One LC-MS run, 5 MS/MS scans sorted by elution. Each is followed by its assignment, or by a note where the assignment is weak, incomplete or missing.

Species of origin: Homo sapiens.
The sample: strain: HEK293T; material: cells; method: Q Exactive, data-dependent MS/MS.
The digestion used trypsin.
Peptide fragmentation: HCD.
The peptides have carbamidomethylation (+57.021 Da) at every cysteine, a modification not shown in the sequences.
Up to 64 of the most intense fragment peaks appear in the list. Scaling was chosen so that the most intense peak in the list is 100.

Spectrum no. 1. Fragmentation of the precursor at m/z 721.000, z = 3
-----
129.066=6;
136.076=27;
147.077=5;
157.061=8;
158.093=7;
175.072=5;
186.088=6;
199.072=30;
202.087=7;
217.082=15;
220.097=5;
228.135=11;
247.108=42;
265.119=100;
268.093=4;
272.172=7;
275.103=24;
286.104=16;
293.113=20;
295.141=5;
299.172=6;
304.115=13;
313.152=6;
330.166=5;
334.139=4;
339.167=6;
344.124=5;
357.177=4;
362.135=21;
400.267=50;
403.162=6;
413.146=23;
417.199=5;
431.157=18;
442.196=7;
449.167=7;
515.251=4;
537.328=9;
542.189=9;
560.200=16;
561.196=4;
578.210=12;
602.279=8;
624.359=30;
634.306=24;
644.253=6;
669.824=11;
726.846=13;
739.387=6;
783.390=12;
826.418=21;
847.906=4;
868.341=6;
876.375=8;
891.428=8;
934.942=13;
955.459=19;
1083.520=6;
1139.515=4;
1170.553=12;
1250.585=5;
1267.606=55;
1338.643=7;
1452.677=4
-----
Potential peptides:
- EYSSELNAPSQESDSHPRK | 0.99
Peak labels: 136.076 -> Y immonium, 147.077 -> int. SS-CO, 157.061 -> int. SS-H2O, 158.093 -> int. NA-CO, 175.072 -> int. SS, 186.088 -> int. NA, 199.072 -> int. SE-H2O, 217.082 -> int. SE, 228.135 -> int. LN, 265.119 -> a2, 275.103 -> b2-H2O, 286.104 -> int. SSE-H2O, 293.113 -> b2, 295.141 -> int. PSQ-H2O, 299.172 -> int. LNA, 304.115 -> int. SSE, 313.152 -> int. PSQ, 330.166 -> int. SEL, 339.167 -> int. ELN-H2O, 357.177 -> int. ELN, 362.135 -> b3-H2O, 400.267 -> y3, 417.199 -> int. SSEL, 442.196 -> int. PSQE, 449.167 -> b4-H2O, 537.328 -> y4, 578.210 -> b5-H2O, 624.359 -> y5, 634.306 -> y11 2+, 644.253 -> int. PSQESD, 669.824 -> y12 2+, 726.846 -> y13 2+, 739.387 -> y6, 783.390 -> y14 2+, 826.418 -> y7, 847.906 -> y15 2+, 876.375 -> b8-H2O, 891.428 -> y16 2+, 934.942 -> y17 2+, 955.459 -> y8, 1083.520 -> y9, 1170.553 -> y10, 1250.585 -> y11-NH3, 1267.606 -> y11, 1338.643 -> y12, 1452.677 -> y13

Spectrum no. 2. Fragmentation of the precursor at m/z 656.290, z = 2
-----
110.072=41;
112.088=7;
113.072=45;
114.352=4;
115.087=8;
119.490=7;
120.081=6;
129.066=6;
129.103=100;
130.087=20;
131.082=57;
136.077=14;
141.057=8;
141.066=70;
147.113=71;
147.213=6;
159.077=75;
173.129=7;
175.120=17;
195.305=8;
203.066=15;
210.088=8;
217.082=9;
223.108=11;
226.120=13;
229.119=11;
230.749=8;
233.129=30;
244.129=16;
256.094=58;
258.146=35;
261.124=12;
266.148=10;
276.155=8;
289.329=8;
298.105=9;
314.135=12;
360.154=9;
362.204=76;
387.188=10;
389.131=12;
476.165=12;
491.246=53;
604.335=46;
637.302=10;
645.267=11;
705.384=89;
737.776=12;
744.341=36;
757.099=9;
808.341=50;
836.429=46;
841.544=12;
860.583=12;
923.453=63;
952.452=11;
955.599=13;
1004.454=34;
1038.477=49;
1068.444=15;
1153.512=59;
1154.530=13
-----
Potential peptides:
- GTDDSMTLQ[Deamidated]SQK | 0.95
Peak labels: 129.103 -> y1-H2O, 130.087 -> y1-NH3, 131.082 -> a2, 141.066 -> b2-H2O, 147.113 -> y1, 159.077 -> b2, 203.066 -> int. DS, 217.082 -> int. TD, 256.094 -> b3-H2O, 258.146 -> y2-NH3, 362.204 -> y3, 389.131 -> b4, 476.165 -> b5, 491.246 -> y4, 604.335 -> y5, 705.384 -> y6, 836.429 -> y7, 923.453 -> y8, 1038.477 -> y9, 1153.512 -> y10

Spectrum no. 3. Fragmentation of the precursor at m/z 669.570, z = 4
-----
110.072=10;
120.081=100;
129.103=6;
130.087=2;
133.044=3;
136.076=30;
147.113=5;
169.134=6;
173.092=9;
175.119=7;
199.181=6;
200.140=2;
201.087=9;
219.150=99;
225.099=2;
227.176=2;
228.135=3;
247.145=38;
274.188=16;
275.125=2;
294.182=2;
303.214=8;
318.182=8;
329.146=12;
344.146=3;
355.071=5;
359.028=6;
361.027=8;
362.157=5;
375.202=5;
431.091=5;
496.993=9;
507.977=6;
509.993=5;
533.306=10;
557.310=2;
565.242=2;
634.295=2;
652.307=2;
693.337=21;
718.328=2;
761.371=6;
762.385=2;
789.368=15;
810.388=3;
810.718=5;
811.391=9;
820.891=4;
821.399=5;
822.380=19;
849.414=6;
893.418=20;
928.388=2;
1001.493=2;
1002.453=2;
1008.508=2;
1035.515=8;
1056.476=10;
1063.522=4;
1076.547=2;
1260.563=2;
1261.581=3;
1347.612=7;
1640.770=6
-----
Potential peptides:
- FVAEQVSHHPPVSGFYAECTERK | 0.90
Peak labels: 110.072 -> H immonium, 120.081 -> F immonium, 129.103 -> y1-H2O, 130.087 -> y1-NH3, 133.044 -> C(cam) immonium, 136.076 -> Y immonium, 147.113 -> y1, 173.092 -> int. AE-CO, 200.140 -> int. QV-CO, 201.087 -> int. AE, 219.150 -> a2, 225.099 -> int. SH, 228.135 -> int. QV, 247.145 -> b2, 275.125 -> int. HH, 294.182 -> int. PPV, 303.214 -> y2, 318.182 -> b3, 329.146 -> int. AEQ, 344.146 -> int. SHH-H2O, 362.157 -> int. SHH, 533.306 -> y4, 693.337 -> y5, 820.891 -> y14 2+, 821.399 -> y14 2+ 13C, 822.380 -> y6, 893.418 -> y7, 1035.515 -> b9, 1056.476 -> y8, 1260.563 -> y10, 1347.612 -> y11, 1640.770 -> y14

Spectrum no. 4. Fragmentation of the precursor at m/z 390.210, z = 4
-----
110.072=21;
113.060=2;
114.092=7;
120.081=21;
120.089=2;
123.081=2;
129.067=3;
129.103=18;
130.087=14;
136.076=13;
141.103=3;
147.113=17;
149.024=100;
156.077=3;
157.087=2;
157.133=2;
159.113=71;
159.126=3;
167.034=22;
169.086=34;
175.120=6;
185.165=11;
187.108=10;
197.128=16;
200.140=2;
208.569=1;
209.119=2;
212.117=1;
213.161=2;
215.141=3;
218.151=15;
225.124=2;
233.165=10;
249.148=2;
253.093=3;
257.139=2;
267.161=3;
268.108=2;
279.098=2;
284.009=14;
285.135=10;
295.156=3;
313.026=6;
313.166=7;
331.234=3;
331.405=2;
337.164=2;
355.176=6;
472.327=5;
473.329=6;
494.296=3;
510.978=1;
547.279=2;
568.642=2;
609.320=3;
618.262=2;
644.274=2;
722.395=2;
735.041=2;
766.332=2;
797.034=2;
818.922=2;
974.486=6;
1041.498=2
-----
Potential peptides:
- SVIFHN[Deamidated]HLDYLAK | 0.75
- SVIFHNHLDYLAK picked at isotope +1 | 0.15
A deamidated peptide is hard to tell from a heavier isotope of the unmodified one.
Peak labels for the leading candidate: 110.072 -> H immonium, 120.081 -> F immonium, 129.103 -> y1-H2O, 130.087 -> y1-NH3, 136.076 -> Y immonium, 147.113 -> y1, 159.113 -> a2, 187.108 -> b2, 200.140 -> y2-H2O, 218.151 -> y2, 331.234 -> y3, 494.296 -> y4, 547.279 -> y9-H2O 2+, 609.320 -> y5, 722.395 -> y6, 974.486 -> y8

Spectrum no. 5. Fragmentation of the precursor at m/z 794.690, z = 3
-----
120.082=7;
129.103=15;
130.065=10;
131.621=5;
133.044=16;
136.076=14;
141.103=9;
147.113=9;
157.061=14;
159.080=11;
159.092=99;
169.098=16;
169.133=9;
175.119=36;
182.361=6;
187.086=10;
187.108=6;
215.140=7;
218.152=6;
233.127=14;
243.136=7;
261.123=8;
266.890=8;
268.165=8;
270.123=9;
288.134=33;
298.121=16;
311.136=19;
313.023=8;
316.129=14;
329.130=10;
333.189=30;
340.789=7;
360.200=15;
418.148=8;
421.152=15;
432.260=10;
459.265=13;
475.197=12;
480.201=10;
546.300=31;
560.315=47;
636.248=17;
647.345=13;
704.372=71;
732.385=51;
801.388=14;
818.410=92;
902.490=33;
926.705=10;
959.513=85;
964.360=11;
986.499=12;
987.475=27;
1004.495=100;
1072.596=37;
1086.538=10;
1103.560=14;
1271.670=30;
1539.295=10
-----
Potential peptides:
- EWPYCSQCPAVWNGSGAVSAR | 0.99
Peak labels: 133.044 -> C(cam) immonium, 136.076 -> Y immonium, 141.103 -> int. PA-CO, 159.092 -> W immonium, 169.098 -> int. PA, 175.119 -> y1, 187.108 -> int. VS, 233.127 -> int. PY-CO, 261.123 -> int. PY, 268.165 -> int. PAV, 288.134 -> a2, 298.121 -> b2-H2O, 316.129 -> b2, 329.130 -> int. CPA, 333.189 -> y3, 421.152 -> int. PYC, 432.260 -> y4, 560.315 -> y6, 636.248 -> int. PYCSQ, 647.345 -> y7, 704.372 -> y8, 801.388 -> y9-NH3, 818.410 -> y9, 986.499 -> y10-H2O, 987.475 -> y10-NH3, 1004.495 -> y10, 1086.538 -> y11-NH3, 1103.560 -> y11, 1271.670 -> y13